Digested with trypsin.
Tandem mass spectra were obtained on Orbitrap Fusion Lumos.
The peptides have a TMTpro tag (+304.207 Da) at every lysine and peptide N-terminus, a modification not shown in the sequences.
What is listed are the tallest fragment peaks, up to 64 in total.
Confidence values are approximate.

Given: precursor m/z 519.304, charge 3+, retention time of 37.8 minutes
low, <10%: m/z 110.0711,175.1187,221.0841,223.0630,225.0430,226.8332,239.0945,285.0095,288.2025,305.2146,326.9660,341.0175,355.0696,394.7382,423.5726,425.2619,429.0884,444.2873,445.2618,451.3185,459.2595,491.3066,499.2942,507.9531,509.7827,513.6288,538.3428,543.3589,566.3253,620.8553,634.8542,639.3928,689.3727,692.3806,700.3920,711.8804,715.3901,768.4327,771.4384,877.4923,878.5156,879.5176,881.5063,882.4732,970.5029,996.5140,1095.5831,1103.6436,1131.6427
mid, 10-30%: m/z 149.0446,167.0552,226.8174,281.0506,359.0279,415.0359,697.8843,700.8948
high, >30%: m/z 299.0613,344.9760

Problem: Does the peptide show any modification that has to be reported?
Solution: No, none to report.

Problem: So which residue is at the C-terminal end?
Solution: Arginine [R].

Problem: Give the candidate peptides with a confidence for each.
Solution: {"RVNNETLHLR": "99%"}

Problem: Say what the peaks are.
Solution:
- b7^2+, 566.3253
- y1, 175.1187
- H immonium, 110.0711
- y5, 639.3928
- p-17^3+, 513.6288
- y3, 425.2619
- b6^2+, 509.7827
- y9, 1095.5831
- b8^2+, 634.8542
- b7, 1131.6427
- a7, 1103.6436
- y4, 538.3428
- b5^2+, 459.2595
- y2, 288.2025
- y8, 996.5140
- b2-17, 543.3589
- y7, 882.4732
- tag ion, 305.2146
- y6, 768.4327
- b4-17, 771.4384
- b4^2+, 394.7382

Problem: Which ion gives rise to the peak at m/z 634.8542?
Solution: Assignment for m/z 634.8542: b8^2+, i.e. the first 8 residues (RVNNETLH), charge 2+.

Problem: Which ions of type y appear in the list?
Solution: y1, y2, y3, y4, y5, y6, y7, y8 and y9.

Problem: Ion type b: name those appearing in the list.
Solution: b4, b5, b6, b7 and b8.

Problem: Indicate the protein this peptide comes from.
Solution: Uncharacterized protein (Bd3701, Q6MH57), residues 95 to 104.